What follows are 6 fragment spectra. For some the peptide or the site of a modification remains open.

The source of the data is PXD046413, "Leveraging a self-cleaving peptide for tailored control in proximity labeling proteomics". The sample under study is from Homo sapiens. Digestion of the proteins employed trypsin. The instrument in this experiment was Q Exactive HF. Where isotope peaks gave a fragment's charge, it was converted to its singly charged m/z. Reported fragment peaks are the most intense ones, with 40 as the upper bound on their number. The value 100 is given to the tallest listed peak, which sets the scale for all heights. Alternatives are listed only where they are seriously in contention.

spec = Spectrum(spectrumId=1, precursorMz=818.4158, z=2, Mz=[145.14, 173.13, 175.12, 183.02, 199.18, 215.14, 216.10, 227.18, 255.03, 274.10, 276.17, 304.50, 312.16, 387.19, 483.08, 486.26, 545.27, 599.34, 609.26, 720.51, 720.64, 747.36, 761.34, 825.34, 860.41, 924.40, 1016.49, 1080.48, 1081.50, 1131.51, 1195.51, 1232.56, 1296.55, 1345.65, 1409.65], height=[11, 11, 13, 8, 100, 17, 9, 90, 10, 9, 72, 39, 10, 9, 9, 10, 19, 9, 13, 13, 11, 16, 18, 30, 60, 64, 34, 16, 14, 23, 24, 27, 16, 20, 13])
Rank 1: LILTDGVVTDM[Oxidation]ADTR
ID confidence: high, 99%
Elemental formula: C68H118N18O26S; Backbone bonds with an ion: 9 of 14
Annotated peaks: 175.12 is y1, 199.18 is a2, 215.14 is LT internal, 227.18 is b2, 274.10 is TDG internal, 276.17 is y2, 387.19 is LTDG internal, 545.27 is y5-CH4SO, 609.26 is y5, 761.34 is y7-CH4SO, 825.34 is y7, 860.41 is y8-CH4SO, 924.40 is y8, 1016.49 is y10-CH4SO, 1080.48 is y10, 1195.51 is y11, 1296.55 is y12, 1345.65 is y13-CH4SO, 1409.65 is y13

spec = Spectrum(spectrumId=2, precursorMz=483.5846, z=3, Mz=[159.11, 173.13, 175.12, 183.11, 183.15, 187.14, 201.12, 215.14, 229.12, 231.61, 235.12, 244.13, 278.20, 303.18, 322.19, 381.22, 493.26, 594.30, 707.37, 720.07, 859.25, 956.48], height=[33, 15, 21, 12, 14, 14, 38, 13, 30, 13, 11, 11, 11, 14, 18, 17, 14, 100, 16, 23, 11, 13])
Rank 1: LDIDPSTITW[Trp->Kynurenin]QR
ID confidence: fairly high, 90%
Elemental formula: C63H101N17O22; Backbone bonds with an ion: 6 of 11
Annotated peaks: 175.12 is y1, 187.14 is TI-CO internal, 201.12 is a2, 215.14 is TI internal, 229.12 is b2, 303.18 is y2, 493.26 is y3, 594.30 is y4, 707.37 is y5, 956.48 is b9

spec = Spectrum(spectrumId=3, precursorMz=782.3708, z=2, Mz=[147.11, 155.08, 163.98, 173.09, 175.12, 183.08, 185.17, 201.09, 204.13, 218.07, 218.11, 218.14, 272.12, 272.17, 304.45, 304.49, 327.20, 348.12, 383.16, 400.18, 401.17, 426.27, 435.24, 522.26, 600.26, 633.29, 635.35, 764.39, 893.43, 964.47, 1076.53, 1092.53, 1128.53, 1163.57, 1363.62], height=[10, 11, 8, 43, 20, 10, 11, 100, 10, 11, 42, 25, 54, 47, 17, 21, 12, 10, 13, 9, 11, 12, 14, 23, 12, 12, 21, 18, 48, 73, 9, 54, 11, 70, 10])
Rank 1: AEAEAQAEELSFP[Oxidation]R
ID confidence: low, 50%
Annotated peaks: 173.09 is a2, 175.12 is y1, 183.08 is b2-H2O, 201.09 is b2, 272.12 is b3, 383.16 is b4-H2O, 400.18 is AEAQ internal, 401.17 is b4, 435.24 is y3, 522.26 is y4, 600.26 is b6, 635.35 is y5, 764.39 is y6, 893.43 is y7, 964.47 is y8, 1092.53 is y9, 1163.57 is y10

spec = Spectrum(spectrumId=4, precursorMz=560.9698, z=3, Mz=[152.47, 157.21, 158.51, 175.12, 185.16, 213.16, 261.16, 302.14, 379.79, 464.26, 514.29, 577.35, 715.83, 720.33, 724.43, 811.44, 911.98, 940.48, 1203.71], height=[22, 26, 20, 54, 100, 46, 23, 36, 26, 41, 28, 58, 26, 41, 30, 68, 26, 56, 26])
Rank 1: VIVSDVQESFIW[Trp->Kynurenin]VR
ID confidence: fairly high, 85%
Elemental formula: C77H121N19O23; Backbone bonds with an ion: 8 of 13
Annotated peaks: 175.12 is y1, 185.16 is a2, 213.16 is b2, 302.14 is VSD internal, 464.26 is y3, 514.29 is b5, 577.35 is y4, 724.43 is y5, 811.44 is y6, 940.48 is y7

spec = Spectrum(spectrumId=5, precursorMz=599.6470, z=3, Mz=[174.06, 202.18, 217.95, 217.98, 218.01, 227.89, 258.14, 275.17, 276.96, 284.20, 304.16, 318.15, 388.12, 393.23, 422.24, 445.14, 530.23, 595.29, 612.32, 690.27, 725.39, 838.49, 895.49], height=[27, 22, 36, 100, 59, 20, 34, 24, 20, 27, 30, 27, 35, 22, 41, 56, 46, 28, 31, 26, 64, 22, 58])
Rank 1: EEM[Oxidation]GIGGVLGLLW[Trp->Kynurenin]FQK
ID confidence: low, 40%
Annotated peaks: 258.14 is y2-NH3, 275.17 is y2, 284.20 is LGL internal, 304.16 is LW[Trp->Kynurenin] internal, 318.15 is M[Oxidation]GI internal, 388.12 is b3-H2O, 422.24 is y3, 445.14 is b4-H2O, 595.29 is y4-NH3, 612.32 is y4, 690.27 is b7, 725.39 is y5, 838.49 is y6, 895.49 is y7

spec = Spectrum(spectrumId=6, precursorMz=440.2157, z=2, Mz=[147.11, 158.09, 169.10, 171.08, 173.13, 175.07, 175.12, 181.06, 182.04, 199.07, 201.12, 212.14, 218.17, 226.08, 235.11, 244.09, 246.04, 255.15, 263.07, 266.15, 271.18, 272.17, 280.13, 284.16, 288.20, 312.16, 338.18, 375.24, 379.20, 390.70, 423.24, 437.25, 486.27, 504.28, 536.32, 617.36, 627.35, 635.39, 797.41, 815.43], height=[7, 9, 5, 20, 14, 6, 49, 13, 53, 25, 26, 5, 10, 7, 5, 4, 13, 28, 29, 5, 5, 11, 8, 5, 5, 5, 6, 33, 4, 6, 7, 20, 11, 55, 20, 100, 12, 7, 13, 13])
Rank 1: DM[Oxidation]LESIR
ID confidence: high, 99%
Elemental formula: C35H62N10O14S; Backbone bonds with an ion: 5 of 6
Annotated peaks: 158.09 is y1-NH3, 173.13 is SI-CO internal, 175.12 is y1, 199.07 is b2-CH4SO, 201.12 is SI internal, 263.07 is b2, 271.18 is y2-NH3, 288.20 is y2, 312.16 is b3-CH4SO, 375.24 is y3, 486.27 is y4-H2O, 504.28 is y4, 617.36 is y5